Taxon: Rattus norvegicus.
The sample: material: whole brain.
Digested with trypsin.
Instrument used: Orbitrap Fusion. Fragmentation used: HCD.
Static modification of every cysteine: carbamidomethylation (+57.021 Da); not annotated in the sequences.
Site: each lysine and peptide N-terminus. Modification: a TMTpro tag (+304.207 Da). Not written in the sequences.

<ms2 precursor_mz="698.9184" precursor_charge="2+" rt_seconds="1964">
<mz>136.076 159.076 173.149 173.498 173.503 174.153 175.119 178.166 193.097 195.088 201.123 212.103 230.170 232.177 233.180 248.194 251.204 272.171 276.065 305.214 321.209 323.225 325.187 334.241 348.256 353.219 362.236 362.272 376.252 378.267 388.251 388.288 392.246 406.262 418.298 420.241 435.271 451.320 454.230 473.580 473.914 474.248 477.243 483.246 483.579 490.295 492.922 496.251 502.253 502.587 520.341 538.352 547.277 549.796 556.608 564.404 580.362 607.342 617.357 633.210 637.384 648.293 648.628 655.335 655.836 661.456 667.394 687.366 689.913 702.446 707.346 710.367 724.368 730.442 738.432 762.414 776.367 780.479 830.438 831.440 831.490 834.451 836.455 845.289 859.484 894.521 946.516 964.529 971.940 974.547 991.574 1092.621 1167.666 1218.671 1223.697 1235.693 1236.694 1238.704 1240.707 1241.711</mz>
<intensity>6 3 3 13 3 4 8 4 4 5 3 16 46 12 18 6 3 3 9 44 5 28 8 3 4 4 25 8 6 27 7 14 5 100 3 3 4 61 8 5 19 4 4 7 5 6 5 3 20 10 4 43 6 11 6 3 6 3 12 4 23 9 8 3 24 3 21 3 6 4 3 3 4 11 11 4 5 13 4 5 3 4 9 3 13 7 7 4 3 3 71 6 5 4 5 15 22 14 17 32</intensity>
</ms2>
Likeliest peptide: TPNLESK (prob. 99%)
Calculated mass: 1395.8219 Da | Backbone bonds with an ion: 6 of 6
Fragment assignments: b1 = 406.26; y6 = 991.57; y1 = 451.32; cleaved tag = 305.21; y2 = 538.35; a1 = 378.27; y3 = 667.39; y4 = 780.48; b5 = 859.48; b3 = 617.36; b4 = 730.44; int PNLE = 454.23; int PNL = 325.19; b6 = 946.52; y5 = 894.52; parent-H2O²⁺ = 689.91; a4 = 702.45; y2-H2O = 520.34; a5 = 831.49; y6-NH3 = 974.55